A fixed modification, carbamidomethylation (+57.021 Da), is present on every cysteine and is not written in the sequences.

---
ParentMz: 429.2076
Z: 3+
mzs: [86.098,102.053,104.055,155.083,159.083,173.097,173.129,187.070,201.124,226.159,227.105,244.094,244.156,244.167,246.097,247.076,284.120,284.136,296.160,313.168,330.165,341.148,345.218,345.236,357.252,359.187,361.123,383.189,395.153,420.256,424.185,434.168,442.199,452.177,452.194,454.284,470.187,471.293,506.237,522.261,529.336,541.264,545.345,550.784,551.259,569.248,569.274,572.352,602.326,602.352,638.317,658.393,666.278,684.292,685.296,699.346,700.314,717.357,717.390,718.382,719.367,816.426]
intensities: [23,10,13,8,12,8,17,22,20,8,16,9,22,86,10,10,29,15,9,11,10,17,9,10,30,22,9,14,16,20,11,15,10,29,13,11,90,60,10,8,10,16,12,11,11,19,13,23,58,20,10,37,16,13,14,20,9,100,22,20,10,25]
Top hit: GEGPEVDMNLPK
Conf.: near certain
Modified residues: none
Formula: C54H88N14O20S
Theoretical neutral mass: 1284.6020 Da
Error: -0.8 ppm
Explained intensity: 55%
Bond coverage: 9 of 11
Source protein: Neuroblast differentiation-associated protein AHNAK (AHNAK, Q09666)
Location: 1525-1536
Organism: Homo sapiens
What each peak is:
717.357,y6
470.187,b5
244.167,y2
471.293,y4
602.326,y5
357.252,y3
452.177,b5-18
816.426,y7
86.098,imm L/I
187.070,b2
359.187,y6^2
699.346,y6-18
569.248,b6
341.148,b4
666.278,b7-18
541.264,y10-18^2
104.055,imm M
684.292,b7
102.053,imm E
247.076,internal-DM
244.094,b3
155.083,internal-GP

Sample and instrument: Taxon: Homo sapiens. Protease: trypsin. Measurements were performed with TripleTOF 5600 as the instrument.